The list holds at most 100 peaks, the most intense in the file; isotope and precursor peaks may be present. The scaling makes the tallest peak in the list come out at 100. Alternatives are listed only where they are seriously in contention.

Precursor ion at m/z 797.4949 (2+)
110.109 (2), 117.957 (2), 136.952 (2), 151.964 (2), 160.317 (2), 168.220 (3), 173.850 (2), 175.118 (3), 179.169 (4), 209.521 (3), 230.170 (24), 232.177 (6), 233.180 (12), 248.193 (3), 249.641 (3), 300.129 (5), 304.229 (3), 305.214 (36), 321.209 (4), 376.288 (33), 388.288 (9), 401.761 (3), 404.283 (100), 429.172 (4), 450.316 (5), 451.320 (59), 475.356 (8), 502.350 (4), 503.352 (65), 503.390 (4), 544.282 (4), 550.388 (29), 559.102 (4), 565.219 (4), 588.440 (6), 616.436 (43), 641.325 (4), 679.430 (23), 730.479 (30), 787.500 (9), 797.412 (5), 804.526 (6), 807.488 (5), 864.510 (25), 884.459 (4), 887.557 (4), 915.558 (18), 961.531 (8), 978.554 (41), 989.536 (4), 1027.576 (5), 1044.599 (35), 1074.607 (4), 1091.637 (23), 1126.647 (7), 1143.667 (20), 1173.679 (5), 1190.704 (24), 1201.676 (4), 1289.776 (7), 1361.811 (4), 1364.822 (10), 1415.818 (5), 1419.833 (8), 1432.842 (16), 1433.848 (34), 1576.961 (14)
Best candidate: [+304.2071]-VVINGQEVK[+304.2071]
Estimated probability: 0.99
Lower-ranked matches: nothing close
Mods: a TMTpro tag on the N-terminus and a TMTpro tag on K9
Chemical formula: C59[13C]14H126N14[15N]4O20
Calculated mass: 1592.9747 Da
Mass error: +0.4 ppm
Matched intensity: 73%
Cleavages seen: 8 of 8
Protein: Leukotriene A-4 hydrolase (Lta4h, P24527)
Measured neutral mass: 1592.975 Da
Stretches of unproven order: none
Peak annotations: y1 = 451.32 | y2 = 550.39 | y3 = 679.43 | y4 = 807.49 | y5 = 864.51 | y6 = 978.55 | y7 = 1091.64 | y8 = 1190.70 | b1 = 404.28 | b2 = 503.35 | b3 = 616.44 | b4 = 730.48 | b5 = 787.50 | b6 = 915.56 | b7 = 1044.60 | b8 = 1143.67 | y6-NH3 = 961.53 | y7-NH3 = 1074.61 | y8-NH3 = 1173.68 | b7-NH3 = 1027.58 | b8-NH3 = 1126.65 | a1 = 376.29 | a2 = 475.36 | a3 = 588.44 | a6 = 887.56 | internal NGQ = 300.13 | internal NGQE = 429.17 | whole tag = 305.21

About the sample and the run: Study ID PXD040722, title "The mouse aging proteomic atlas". The sample was taken from Mus musculus. Experimental condition: strain: C57BL/6J; genotype: wild type; mixed in run: ages 6, 15, 24 and 30 months. Proteins were subjected to digestion with trypsin. What were the spectra measured on? Orbitrap Fusion Lumos.